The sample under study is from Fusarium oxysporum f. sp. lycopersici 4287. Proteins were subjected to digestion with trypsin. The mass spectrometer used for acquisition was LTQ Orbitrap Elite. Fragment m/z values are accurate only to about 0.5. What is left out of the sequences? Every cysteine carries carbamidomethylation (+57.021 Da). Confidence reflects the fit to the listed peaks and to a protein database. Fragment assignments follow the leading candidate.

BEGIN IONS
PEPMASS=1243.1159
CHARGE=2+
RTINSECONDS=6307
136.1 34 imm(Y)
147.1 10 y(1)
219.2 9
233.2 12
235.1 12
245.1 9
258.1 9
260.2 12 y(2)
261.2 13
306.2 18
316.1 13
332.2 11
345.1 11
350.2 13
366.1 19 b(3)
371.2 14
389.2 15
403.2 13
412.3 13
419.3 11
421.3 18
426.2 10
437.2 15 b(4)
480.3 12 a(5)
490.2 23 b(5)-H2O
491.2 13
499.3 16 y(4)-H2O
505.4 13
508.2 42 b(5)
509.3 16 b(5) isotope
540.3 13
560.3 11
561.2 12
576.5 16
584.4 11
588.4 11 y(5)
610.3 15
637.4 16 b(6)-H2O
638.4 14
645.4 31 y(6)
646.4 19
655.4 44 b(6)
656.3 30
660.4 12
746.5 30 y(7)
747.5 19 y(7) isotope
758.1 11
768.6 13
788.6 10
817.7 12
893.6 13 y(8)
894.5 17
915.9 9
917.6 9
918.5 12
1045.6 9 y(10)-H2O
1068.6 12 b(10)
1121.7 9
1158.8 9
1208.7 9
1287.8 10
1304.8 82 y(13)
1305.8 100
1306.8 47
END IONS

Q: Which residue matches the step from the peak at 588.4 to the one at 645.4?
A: Subtraction gives 57.0, which matches the residue mass of glycine (G) (57.0).

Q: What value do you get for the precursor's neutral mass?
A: That works out to 2484.217 Da: (m/z − 1.00728) × 2.

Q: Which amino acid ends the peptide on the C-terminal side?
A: That is lysine (K).

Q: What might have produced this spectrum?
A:
  SDYAAFIENGIPSGGLFTGAEQLK (high)

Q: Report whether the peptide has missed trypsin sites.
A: No missed sites.

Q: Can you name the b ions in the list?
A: b3, b4, b5, b6 and b10.